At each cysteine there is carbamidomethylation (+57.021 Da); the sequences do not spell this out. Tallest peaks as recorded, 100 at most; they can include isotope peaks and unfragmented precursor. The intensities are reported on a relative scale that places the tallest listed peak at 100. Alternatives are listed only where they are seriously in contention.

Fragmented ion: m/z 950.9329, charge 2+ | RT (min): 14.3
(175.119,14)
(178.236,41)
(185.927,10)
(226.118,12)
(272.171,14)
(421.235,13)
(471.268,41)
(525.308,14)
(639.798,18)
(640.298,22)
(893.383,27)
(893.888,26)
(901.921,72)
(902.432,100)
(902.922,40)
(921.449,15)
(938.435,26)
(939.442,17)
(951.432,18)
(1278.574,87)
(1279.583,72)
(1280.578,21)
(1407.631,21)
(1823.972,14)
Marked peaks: 175.119 -> y1+, 272.171 -> y2+, 471.268 -> y4+, 938.435 -> y8+, 1278.574 -> y11+, 639.798 -> y11++, 1407.631 -> y12+, 525.308 -> b5-H3PO4+, 226.118 -> int PQ, 640.298 -> y11++ isotope, 939.442 -> y8+ isotope, 1279.583 -> y11+ isotope, 1280.578 -> y11+ 2nd isotope
Sequences that fit: {"KVS(+79.97)VEPQDSHQDAQPR": "fairly high"}
Molecular formula: C75H122N25O31P
Precursor error: +1.9 ppm
Bond coverage: 6 of 15
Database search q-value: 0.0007
Source protein: Solute carrier organic anion transporter family member 2B1 (Slco2b1, Q8BXB6)
Residues: 19-34
Residues the ladder does not order: K1-V4, P6-D8, S9-D12, A13-Q14

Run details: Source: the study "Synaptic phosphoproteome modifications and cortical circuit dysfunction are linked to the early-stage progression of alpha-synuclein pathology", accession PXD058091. This sample is of Mus musculus origin. Sample conditions: strain: C57; material: sensorimotor cortex homogenate; treatment: alpha-synuclein preformed fibrils; time: 3 months post-injection; extract: phosphopeptide enrichment (PolyMAC). For digestion, trypsin was used. The instrument was Orbitrap Fusion Lumos, and the fragmentation method was HCD.